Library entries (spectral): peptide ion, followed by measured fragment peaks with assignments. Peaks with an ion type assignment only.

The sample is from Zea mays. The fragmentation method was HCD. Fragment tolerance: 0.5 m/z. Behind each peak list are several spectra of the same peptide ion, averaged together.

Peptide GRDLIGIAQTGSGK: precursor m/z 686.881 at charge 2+
147.1 Th, 42 [y1]
186.2 Th, 16 [a2 or y2-18]
197.2 Th, 15 [b2-17]
204.1 Th, 63 [y2]
214.2 Th, 16 [b2]
291.2 Th, 44 [y3]
312.2 Th, 26 [b3-17]
329.3 Th, 29 [b3]
348.2 Th, 57 [y4]
425.3 Th, 13 [b4-17]
431.3 Th, 12 [y5-18]
442.4 Th, 23 [b4]
449.3 Th, 70 [y5]
450.4 Th, 15 [y5+i]
463.0 Th, 13 [b9^2]
527.4 Th, 21 [a5]
538.4 Th, 12 [b5-17]
555.4 Th, 54 [b5]
560.4 Th, 21 [y6-17]
577.3 Th, 23 [y6]
612.4 Th, 40 [b6]
613.5 Th, 18 [b6+i]
648.4 Th, 61 [y7]
649.4 Th, 21 [y7+i]
678.1 Th, 100 [precursor-18^2]
725.5 Th, 82 [b7]
726.5 Th, 26 [b7+i]
761.5 Th, 12 [y8]
768.5 Th, 19 [a8]
796.6 Th, 67 [b8]
797.5 Th, 22 [b8+i]
818.5 Th, 65 [y9]
819.5 Th, 15 [y9+i]
896.6 Th, 24 [a9]
924.6 Th, 74 [b9]
925.6 Th, 32 [b9+i]
931.4 Th, 21 [y10]
1025.7 Th, 30 [b10]
1082.7 Th, 28 [b11]
1083.7 Th, 13 [b11+i]
1141.7 Th, 27 [y12-18 or a12]
1169.7 Th, 37 [b12]
1170.7 Th, 16 [b12+i]
1226.7 Th, 28 [b13]
Estimated confidence: 99%

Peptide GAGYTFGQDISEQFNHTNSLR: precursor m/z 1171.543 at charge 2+
288.2 Th, 14 [y2]
579.3 Th, 23 [b6-18]
727.5 Th, 44 [y6]
864.8 Th, 15 [y15-18^2]
938.4 Th, 14 [y16-18^2 or y16-17^2]
988.6 Th, 55 [y8]
989.6 Th, 21 [y8+i]
1116.6 Th, 52 [y9]
1245.7 Th, 27 [y10]
1315.7 Th, 21 [y11-17]
1332.7 Th, 100 [y11]
1445.8 Th, 41 [y12]
1446.8 Th, 24 [y12+i]
1689.0 Th, 12 [y14]
1728.9 Th, 9 [y15-17]
1745.9 Th, 32 [y15]
1746.8 Th, 26 [y15+i]
1892.9 Th, 15 [y16]
Estimated confidence: 99%

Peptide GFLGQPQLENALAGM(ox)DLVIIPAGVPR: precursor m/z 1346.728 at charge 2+
175.2 Th, 11 [y1]
187.3 Th, 5 [b2-18]
205.1 Th, 7 [b2]
255.3 Th, 6 [y2-17]
272.2 Th, 14 [y2]
318.3 Th, 6 [b3]
357.3 Th, 6 [b4-18]
375.3 Th, 5 [b4]
428.4 Th, 9 [y4]
503.3 Th, 5 [b5]
579.5 Th, 6 [y6-17]
582.4 Th, 8 [b6-18]
596.5 Th, 100 [y6]
597.5 Th, 17 [y6+i]
709.5 Th, 38 [y7]
822.7 Th, 22 [y8]
921.7 Th, 10 [y9]
1034.8 Th, 14 [y10]
1149.7 Th, 8 [y11]
1353.9 Th, 13 [y13]
1354.9 Th, 5 [y13+i]
1424.9 Th, 16 [y14]
1659.0 Th, 9 [b16]
1660.1 Th, 6 [b16+i]
Estimated confidence: 99%